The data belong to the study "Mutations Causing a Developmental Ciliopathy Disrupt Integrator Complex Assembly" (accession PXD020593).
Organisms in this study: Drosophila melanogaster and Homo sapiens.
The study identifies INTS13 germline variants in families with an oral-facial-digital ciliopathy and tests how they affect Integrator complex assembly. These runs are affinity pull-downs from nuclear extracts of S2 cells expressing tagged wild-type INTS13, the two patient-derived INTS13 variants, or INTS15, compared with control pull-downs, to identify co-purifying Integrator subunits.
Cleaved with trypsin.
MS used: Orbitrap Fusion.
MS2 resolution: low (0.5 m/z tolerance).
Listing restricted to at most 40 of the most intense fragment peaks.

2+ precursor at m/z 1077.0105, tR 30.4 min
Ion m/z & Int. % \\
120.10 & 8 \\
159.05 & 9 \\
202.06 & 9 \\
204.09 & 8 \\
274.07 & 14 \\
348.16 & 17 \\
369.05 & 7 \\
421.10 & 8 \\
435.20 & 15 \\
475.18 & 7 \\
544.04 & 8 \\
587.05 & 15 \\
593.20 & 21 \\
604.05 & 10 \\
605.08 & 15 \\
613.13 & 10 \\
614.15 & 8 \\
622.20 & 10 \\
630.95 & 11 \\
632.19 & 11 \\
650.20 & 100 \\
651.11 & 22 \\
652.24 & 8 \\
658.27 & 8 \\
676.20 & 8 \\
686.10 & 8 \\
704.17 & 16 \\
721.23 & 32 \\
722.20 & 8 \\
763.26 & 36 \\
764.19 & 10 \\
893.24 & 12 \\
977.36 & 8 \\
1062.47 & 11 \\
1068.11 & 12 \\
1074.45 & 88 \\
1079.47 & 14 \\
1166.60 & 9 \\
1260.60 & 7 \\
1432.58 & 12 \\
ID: ASDFSNVGDWPTLIGGTSGSGK
Match probability: 99%
Calculated monoisotopic mass: 2152.0073 Da
Cleavages seen: 13 of 21
Measured neutral mass: 2152.006 Da
Stretches of unproven order: A1-D3, S5-N6, G8-D9, T12-L13, G16-T17, G19-S20, G21-K22
Annotation: y2 at 204.09, y4 at 348.16, y5 at 435.20, y7 at 593.20, y8 at 650.20, y9 at 763.26, y11 at 977.36, y12 at 1074.45, y13 at 1260.60, y13++ at 630.95, y15 at 1432.58, b3 at 274.07, b4 at 421.10, b6 at 622.20, b7 at 721.23, b9 at 893.24, b10 at 1079.47, y8-H2O at 632.19, b6-H2O at 604.05, b6-NH3 at 605.08, b7-NH3 at 704.17, b10-NH3 at 1062.47, parent-H2O++ at 1068.11, immonium F at 120.10, y8 isotope at 651.11, b7 isotope at 722.20, y9 isotope at 764.19